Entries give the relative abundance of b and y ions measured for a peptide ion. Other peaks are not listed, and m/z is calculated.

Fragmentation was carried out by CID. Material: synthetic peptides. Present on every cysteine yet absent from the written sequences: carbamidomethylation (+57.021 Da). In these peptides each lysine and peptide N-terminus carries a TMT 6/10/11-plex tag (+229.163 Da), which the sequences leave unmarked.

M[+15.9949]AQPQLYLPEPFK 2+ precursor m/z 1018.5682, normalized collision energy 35
376.276	17	y1
377.206	6	b1
448.243	5	b2
523.344	2	y2
561.823	1	y7 2+
576.301	28	b3
618.365	5	y8 2+
620.397	67	y3
673.354	1	b4
749.440	3	y4
794.950	1	y11 2+
801.413	6	b5
846.492	100	y5
914.497	11	b6
959.576	35	y6
1077.560	22	b7
1122.640	22	y7
1190.644	44	b8
1235.724	9	y8
1287.697	2	b9
1363.782	2	y9
1416.740	20	b10
1460.835	54	y10
1588.894	3	y11
1659.931	5	y12
1660.861	6	b12

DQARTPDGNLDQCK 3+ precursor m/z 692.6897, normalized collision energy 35
345.197	22	b1
350.701	6	b4 2+
376.276	19	y1
401.224	2	b5 2+
446.742	2	y5 2+
449.751	3	b6 2+
473.256	13	b2
503.763	4	y6 2+
507.264	100	b7 2+
532.274	3	y7 2+
536.306	15	y2
544.293	8	b3
589.787	6	y8 2+
592.797	8	b9 2+
638.314	9	y9 2+
649.339	21	b10 2+
664.365	58	y3
700.394	3	b4
706.852	72	b11 2+
766.888	3	y11 2+
770.881	12	b12 2+
779.392	14	y4
801.442	4	b5
802.407	5	y12 2+
850.897	7	b13 2+
866.436	18	y13 2+
892.476	4	y5
898.494	1	b6
1006.519	2	y6
1013.521	4	b7
1063.540	35	y7
1070.543	1	b8
1184.586	1	b9
1275.620	2	y9
1376.668	1	y10
1412.697	2	b11

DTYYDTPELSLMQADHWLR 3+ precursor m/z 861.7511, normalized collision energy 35
288.203	4	y2
306.174	1	y4 2+
345.197	2	b1
446.245	3	b2
463.236	2	y7 2+
474.282	14	y3
528.756	9	y8 2+
585.298	6	y9 2+
609.308	12	b3
611.341	39	y4
628.814	10	y10 2+
685.356	15	y11 2+
726.368	23	y5
772.371	16	b4
797.405	35	y6
798.404	39	y13 2+
848.927	26	y14 2+
887.398	53	b5
906.441	1	y15 2+
925.464	42	y7
988.446	100	b6
1055.485	20	b16 2+
1056.504	64	y8
1085.499	2	b7
1120.028	6	y18 2+
1148.525	17	b17 2+
1169.588	21	y9
1205.067	26	b18 2+
1214.542	34	b8
1256.620	26	y10
1327.625	11	b9
1369.704	4	y11
1414.658	5	b10
1498.747	2	y12
1527.742	5	b11
1595.800	4	y13
1658.782	2	b12
1972.905	2	b15

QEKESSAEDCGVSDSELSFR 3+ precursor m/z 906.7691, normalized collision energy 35
358.229	5	b1
409.219	3	y3
422.768	2	b3 2+
487.271	14	b2
522.303	7	y4
530.806	5	b5 2+
548.767	1	y10 2+
574.322	4	b6 2+
609.840	7	b7 2+
651.346	2	y5
674.361	8	b8 2+
686.296	2	y12 2+
731.875	41	b9 2+
738.378	29	y6
750.817	2	y13 2+
786.336	7	y14 2+
811.890	7	b10 2+
829.852	1	y15 2+
840.401	23	b11 2+
844.529	8	b3
853.405	100	y7
873.368	14	y16 2+
889.935	36	b12 2+
933.451	2	b13 2+
937.889	5	y17 2+
940.437	14	y8
973.572	3	b4
990.965	39	b14 2+
1034.481	2	b15 2+
1039.505	3	y9
1096.527	9	y10
1099.002	13	b16 2+
1116.518	6	y18 2+
1147.636	1	b6
1155.544	4	b17 2+
1181.039	4	y19 2+
1199.060	5	b18 2+
1218.673	3	b7
1256.558	23	y11
1272.594	7	b19 2+
1371.584	7	y12
1462.743	4	b9
1500.627	3	y13
1571.664	4	y14
1658.696	3	y15
1745.728	2	y16

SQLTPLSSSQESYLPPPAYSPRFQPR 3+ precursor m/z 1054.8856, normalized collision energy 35
317.202	7	b1
400.230	5	y3
444.246	5	y7 2+
445.261	19	b2
525.778	10	y8 2+
547.299	10	y4
558.345	31	b3
561.296	5	y9 2+
609.823	7	y10 2+
658.349	31	y11 2+
659.393	86	b4
703.400	5	y5
706.875	62	y12 2+
756.445	12	b5
763.417	21	y13 2+
800.453	12	y6
844.949	33	y14 2+
869.529	40	b6
887.485	12	y7
888.465	71	y15 2+
952.986	17	y16 2+
956.561	33	b7
1017.016	5	y17 2+
1043.593	12	b8
1060.532	5	y18 2+
1104.048	19	y19 2+
1121.585	14	y9
1130.625	17	b9
1147.564	21	y20 2+
1204.106	10	y21 2+
1218.638	7	y10
1252.632	100	y22 2+
1258.684	21	b10
1303.156	24	y23 2+
1308.679	7	b22 2+
1315.691	19	y11
1359.698	33	y24 2+
1382.213	5	b23 2+
1387.727	19	b11
1412.743	50	y12
1423.727	17	y25 2+
1446.242	5	b24 2+
1474.759	14	b12
1494.769	31	b25 2+
1525.827	5	y13
1637.822	12	b13
1688.891	5	y14
1750.906	21	b14

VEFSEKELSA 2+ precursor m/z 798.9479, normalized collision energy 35
329.239	25	b1
388.739	2	y5 2+
453.261	2	y6 2+
458.281	16	b2
496.777	2	y7 2+
570.311	7	y8 2+
589.845	12	b6 2+
605.350	9	b3
634.832	9	y9 2+
654.366	90	b7 2+
692.382	10	b4
710.908	100	b8 2+
754.424	72	b9 2+
776.472	77	y5
821.424	14	b5
905.514	5	y6
992.546	15	y7
1139.615	19	y8
1178.682	3	b6
1268.657	34	y9
1307.725	2	b7
1420.809	2	b8